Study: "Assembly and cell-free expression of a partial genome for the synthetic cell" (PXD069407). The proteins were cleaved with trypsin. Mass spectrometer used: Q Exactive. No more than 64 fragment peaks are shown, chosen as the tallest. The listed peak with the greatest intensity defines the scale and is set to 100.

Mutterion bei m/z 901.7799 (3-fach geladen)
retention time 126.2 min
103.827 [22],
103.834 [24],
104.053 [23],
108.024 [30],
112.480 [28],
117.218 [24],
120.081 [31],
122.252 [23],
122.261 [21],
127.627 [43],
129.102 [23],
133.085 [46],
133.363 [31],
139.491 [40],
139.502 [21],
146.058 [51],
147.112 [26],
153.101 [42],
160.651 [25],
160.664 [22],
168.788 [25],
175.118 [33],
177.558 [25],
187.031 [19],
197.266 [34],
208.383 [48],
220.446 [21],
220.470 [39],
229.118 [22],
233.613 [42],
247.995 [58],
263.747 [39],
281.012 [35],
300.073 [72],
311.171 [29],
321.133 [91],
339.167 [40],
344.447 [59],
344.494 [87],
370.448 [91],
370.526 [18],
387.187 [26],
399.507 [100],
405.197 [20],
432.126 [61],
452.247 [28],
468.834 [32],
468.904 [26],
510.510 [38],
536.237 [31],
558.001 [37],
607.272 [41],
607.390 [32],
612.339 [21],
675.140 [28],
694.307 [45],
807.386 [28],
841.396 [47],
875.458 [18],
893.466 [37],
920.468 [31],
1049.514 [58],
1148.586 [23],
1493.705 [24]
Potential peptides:
1) D(-h2o)QIIEAVAAMSVMDVVELISAMEEK 85%
2) another sequence or form 15%
Elemental formula: C116H195N27O40S3
Monoisotopic mass: 2702.3217 Da
Mass error: -1.4 ppm
Matched intensity: 23%
Cleavages seen: 13 of 24
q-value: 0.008
Measured neutral mass: 2702.318 Da
Order not fixed by the main ion series: D1-I3, E5-A9, M10-V12, M13-V15
Peak annotations:
y9	1049.514
y6	694.307
y5	607.272
b3	339.167
b9	893.466
y4	536.237
y8	920.468
a3	311.171
b4	452.247
y7	807.386
y1	147.112
y3-H2O	387.187
y13	1493.705
y10	1148.586
imm M	104.053
y1-H2O	129.102
y3	405.197
b9-H2O	875.458